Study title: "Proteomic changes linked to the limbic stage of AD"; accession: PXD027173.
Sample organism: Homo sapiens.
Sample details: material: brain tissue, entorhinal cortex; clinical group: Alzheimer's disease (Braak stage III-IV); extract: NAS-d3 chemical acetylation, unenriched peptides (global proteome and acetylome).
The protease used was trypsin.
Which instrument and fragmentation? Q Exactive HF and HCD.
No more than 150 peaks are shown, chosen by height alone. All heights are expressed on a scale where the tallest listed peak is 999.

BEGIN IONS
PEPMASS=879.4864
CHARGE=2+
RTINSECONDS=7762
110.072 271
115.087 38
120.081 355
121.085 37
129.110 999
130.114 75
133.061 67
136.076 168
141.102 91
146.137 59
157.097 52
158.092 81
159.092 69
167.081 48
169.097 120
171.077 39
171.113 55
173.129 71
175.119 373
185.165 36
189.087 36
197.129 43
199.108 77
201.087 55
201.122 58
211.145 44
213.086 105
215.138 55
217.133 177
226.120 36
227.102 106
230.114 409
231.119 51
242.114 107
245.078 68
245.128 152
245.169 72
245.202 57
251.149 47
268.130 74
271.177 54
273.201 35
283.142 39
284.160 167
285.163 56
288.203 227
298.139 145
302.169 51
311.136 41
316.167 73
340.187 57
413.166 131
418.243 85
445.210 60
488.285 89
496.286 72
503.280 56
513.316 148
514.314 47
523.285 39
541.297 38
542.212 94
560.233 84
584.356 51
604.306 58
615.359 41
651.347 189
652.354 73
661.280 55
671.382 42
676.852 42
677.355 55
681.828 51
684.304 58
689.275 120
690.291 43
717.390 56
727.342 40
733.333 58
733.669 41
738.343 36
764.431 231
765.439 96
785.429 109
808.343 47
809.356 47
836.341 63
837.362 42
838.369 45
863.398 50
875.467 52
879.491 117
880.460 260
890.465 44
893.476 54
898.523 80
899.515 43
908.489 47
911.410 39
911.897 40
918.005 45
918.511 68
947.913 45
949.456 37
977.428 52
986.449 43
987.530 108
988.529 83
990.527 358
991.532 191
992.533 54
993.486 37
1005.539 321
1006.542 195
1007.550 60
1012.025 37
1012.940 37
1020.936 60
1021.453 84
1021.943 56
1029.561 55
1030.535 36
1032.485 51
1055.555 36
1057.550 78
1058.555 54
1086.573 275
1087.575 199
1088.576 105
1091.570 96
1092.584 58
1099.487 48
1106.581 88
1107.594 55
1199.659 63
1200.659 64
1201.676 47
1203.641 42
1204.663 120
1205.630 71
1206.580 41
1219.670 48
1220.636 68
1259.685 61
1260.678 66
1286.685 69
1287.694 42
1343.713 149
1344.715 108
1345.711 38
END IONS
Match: TSLLGSIGMLNSAPQLR (firm)
Chemical formula: C75H132N22O24S; Mass error: +4.4 ppm; Share of listed intensity explained: 20%; Bond coverage: 13 of 16; From protein: WD repeat-containing protein 7 (WDR7, Q9Y4E6); Position in protein: 1426-1442; Neutral mass: 1756.958 Da; Peptide ends: one end was not made by the enzyme; Order taken from the database: T1-S2, M9-L10, P14-Q15
Explained peaks: 175.12 is y1; 1086.57 is y10; 288.20 is y2; 1087.58 is y10 13C; 284.16 is b3-18; 1343.71 is y13; 513.32 is y4; 785.43 is y7; 1344.72 is y13 13C; 1088.58 is y10 13C2; 158.09 is y1-17; 496.29 is y4-17; 1286.69 is y12; 1200.66 is y11 13C; 1199.66 is y11; 285.16 is b3-18 13C; 1029.56 is y9; 271.18 is y2-17; 302.17 is b3; 584.36 is y5; 671.38 is y6; 1287.69 is y12 13C; 171.08 is b2-18; 1345.71 is y13 13C2; 541.30 is b6-18; 189.09 is b2